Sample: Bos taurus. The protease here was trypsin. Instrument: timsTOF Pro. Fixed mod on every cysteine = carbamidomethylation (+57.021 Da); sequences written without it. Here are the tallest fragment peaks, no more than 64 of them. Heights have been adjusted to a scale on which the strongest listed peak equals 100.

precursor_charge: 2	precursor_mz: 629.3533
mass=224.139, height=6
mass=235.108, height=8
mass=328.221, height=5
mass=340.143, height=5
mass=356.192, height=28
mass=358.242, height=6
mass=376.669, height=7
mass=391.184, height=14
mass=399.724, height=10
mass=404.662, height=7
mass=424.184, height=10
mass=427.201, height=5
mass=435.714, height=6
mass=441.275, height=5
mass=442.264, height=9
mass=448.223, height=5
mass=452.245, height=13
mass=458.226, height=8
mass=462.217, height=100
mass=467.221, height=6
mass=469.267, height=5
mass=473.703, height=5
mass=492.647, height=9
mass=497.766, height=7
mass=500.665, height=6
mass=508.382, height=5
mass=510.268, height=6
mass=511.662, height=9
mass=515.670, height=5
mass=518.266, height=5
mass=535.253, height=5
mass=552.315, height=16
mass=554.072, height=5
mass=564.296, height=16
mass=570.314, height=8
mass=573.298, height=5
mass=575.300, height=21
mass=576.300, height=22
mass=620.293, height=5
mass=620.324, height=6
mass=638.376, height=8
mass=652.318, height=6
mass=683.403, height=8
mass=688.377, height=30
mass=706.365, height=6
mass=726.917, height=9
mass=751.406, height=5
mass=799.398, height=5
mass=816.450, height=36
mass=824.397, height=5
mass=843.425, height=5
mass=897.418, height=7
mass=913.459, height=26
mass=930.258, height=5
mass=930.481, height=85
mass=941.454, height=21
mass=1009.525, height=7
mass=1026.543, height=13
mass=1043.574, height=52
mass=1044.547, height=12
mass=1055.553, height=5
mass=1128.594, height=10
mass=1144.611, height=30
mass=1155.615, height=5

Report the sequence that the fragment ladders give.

Precursor (2+) at m/z 629.3533: neutral mass 1256.692 Da.

The y series is read from the C-terminus and starts from water plus a proton (19.018):
y 391.184: +372.166 = a mass that would fit W + W
y 462.217: +71.033 = A
y 575.300: +113.083 = L/I
y 688.377: +113.077 = L/I
y 816.450: +128.073 = Q
y 930.481: +114.031 = N
y 1043.574: +113.093 = L/I
y 1144.611: +101.037 = T
From: last y ion; to: whole peptide (MH+); difference: 113.09 = L/I

Reading the b ions from the N-terminus, with a proton (1.007) as the start:
b 328.221: +327.214 = a stretch of undetermined residues
b 442.264: +114.043 = N
b 570.314: +128.050 = Q
b 683.403: +113.089 = L/I

Partial sequence: LTLNQLLA[372.166 Da]. L is written for L/I.

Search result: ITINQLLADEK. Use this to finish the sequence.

- DEK: calculated 372.164, observed 372.166
Peptide mass: 1256.698 Da (calculated).

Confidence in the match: 0.99
Peak labels: 328.221 is b3; 356.192 is int. INQ; 391.184 is y3; 399.724 is y7-H2O^2; 442.264 is b4; 462.217 is y4; 552.315 is b5-H2O; 564.296 is y10-NH3^2; 570.314 is b5; 575.300 is y5; 683.403 is b6; 688.377 is y6; 816.450 is y7; 913.459 is y8-NH3; 930.481 is y8; 1026.543 is y9-NH3; 1043.574 is y9; 1144.611 is y10